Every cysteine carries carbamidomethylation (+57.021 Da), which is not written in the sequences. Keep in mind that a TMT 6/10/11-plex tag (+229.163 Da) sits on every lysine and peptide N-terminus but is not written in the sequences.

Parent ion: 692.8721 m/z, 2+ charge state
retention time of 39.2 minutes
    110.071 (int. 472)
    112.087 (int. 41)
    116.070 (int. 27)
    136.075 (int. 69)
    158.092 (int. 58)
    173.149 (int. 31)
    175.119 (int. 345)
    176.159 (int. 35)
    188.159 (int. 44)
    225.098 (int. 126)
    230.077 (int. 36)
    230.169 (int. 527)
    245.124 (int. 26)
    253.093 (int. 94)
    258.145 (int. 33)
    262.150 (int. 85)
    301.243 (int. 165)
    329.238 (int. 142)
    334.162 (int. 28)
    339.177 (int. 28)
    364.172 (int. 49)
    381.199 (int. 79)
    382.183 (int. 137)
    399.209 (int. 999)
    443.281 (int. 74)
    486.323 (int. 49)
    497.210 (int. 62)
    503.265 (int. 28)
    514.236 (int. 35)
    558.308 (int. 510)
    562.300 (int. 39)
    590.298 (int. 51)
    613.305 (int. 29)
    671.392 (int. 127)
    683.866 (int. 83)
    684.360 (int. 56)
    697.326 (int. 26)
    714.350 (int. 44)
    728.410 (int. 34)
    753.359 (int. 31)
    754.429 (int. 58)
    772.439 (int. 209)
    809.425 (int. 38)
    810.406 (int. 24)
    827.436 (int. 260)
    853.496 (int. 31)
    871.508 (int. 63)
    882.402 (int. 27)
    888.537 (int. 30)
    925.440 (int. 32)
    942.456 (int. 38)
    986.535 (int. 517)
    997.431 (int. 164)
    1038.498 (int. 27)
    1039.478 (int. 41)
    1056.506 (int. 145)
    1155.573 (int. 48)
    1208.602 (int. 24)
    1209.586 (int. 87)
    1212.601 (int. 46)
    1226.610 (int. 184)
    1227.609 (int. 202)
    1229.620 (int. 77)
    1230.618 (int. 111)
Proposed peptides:
1) VNDLTVDHSR [99%]
Modified residues: only the fixed ones | Elemental formula: C55[13C]4H98N17[15N]O20 | Precursor mass error: -0.9 ppm | Explained intensity: 79% | Cleavages seen: 9 of 9 | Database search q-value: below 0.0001 | Residues whose order the peaks leave open: none
Peak labels:
| m/z | ion |
|---|---|
| 110.07 | imm. H |
| 112.09 | imm. R-NH3 |
| 158.09 | y1-NH3 |
| 175.12 | y1 |
| 225.10 | int. HS |
| 230.08 | int. ND |
| 230.17 | whole tag |
| 245.12 | y2-NH3 |
| 253.09 | int. DH |
| 262.15 | y2 |
| 301.24 | a1 |
| 329.24 | b1 |
| 381.20 | y3-H2O |
| 382.18 | y3-NH3 |
| 399.21 | y3 |
| 443.28 | b2 |
| 497.21 | y4-NH3 |
| 514.24 | y4 |
| 558.31 | b3 |
| 562.30 | b8++ |
| 613.31 | y5 |
| 671.39 | b4 |
| 683.87 | prec-H2O++ |
| 684.36 | prec-NH3++ |
| 697.33 | y6-NH3 |
| 714.35 | y6 |
| 754.43 | b5-H2O |
| 772.44 | b5 |
| 809.43 | y7-H2O |
| 810.41 | y7-NH3 |
| 827.44 | y7 |
| 853.50 | b6-H2O |
| 871.51 | b6 |
| 925.44 | y8-NH3 |
| 942.46 | y8 |
| 986.54 | b7 |
| 1038.50 | y9-H2O |
| 1039.48 | y9-NH3 |
| 1056.51 | y9 |

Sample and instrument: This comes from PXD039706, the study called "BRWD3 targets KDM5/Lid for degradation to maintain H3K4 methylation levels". The origin of the sample is Drosophila melanogaster. Sample conditions: material: embryos; time: 18-24 h after egg laying; extract: anti-HA immunoprecipitation; mixed conditions: BRWD3-HA IP and Oregon-R control IP, 3 replicates each. The digest was prepared with trypsin. Instrument: Orbitrap Fusion (fragmentation by HCD).